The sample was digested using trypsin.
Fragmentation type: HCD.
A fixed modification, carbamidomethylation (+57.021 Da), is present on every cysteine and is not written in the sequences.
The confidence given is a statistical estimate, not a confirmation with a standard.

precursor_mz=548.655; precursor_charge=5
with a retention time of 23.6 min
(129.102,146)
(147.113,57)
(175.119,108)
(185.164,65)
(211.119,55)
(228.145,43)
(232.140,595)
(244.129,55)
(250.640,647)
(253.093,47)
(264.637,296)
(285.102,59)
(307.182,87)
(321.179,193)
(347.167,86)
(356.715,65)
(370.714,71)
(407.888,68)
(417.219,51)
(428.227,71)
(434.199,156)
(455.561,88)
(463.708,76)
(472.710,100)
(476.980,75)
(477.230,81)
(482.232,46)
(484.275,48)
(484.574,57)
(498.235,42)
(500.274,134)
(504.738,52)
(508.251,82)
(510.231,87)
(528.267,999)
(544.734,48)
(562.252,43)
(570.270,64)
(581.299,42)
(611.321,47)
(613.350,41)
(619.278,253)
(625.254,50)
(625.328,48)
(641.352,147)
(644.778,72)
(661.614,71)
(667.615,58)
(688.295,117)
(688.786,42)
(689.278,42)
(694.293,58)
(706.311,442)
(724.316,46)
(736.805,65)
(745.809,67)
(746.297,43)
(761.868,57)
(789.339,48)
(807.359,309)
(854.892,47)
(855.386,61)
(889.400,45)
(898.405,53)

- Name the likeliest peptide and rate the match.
  ARYHLVDKEHDSAEGSHTSGQSN[Deamidated]GR
Confidence: 0.99

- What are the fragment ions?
  y1 (175.119) | b2-NH3 (211.119) | b2 (228.145) | y2 (232.140) | int DK (244.129) | int HD (253.093) | b4 2+ (264.637) | b5 2+ (321.179) | y3 (347.167) | b6 2+ (370.714) | b10 3+ (417.219) | b7 2+ (428.227) | y4 (434.199) | b11 3+ (455.561) | y9-H2O 2+ (463.708) | y9 2+ (472.710) | b12 3+ (484.574) | a4 (500.274) | b13 3+ (508.251) | int DKEH (510.231) | b4 (528.267) | y11 2+ (544.734) | y5 (562.252) | b15 3+ (570.270) | y6 (619.278) | b10 2+ (625.328) | b5 (641.352) | y13 2+ (644.778) | y14 2+ (688.295) | y7-NH3 (689.278) | y7 (706.311) | y15-H2O 2+ (736.805) | y15 2+ (745.809) | b13 2+ (761.868) | y8 (807.359)

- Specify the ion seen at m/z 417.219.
  Peak m/z 417.219 -> b10 3+: the first 10 residues (ARYHLVDKEH), charge 3+.